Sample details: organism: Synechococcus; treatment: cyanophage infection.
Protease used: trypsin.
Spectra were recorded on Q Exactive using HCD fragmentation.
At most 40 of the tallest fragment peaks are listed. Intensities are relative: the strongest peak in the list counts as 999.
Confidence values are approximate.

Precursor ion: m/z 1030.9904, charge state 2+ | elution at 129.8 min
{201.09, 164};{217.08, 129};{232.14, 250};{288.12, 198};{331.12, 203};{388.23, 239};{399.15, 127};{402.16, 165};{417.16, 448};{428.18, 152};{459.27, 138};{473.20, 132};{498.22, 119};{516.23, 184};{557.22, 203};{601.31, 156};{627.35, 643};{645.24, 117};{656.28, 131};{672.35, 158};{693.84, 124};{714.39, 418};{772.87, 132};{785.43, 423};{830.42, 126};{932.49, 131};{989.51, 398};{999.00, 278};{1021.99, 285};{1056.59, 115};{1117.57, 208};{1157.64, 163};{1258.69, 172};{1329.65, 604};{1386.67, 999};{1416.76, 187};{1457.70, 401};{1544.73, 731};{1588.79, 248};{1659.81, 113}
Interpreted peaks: 331.12 is b3 | 402.16 is b4 | 473.20 is b5 | 601.31 is y5 | 645.24 is b7 | 672.35 is y6 | 785.43 is y7 | 830.42 is y17(2+) | 999.00 is parent-CH4SO(2+) | 1021.99 is parent-H2O(2+) | 1056.59 is y10 | 1157.64 is y11 | 1258.69 is y12 | 1416.76 is y14 | 1588.79 is y16 | 1659.81 is y17
Top candidate: TNDAAGDGTTTATVLAHAM[Oxidation]VK
ID confidence: 90%
Chemical formula: C84H141N25O33S; Mass error: -8.8 ppm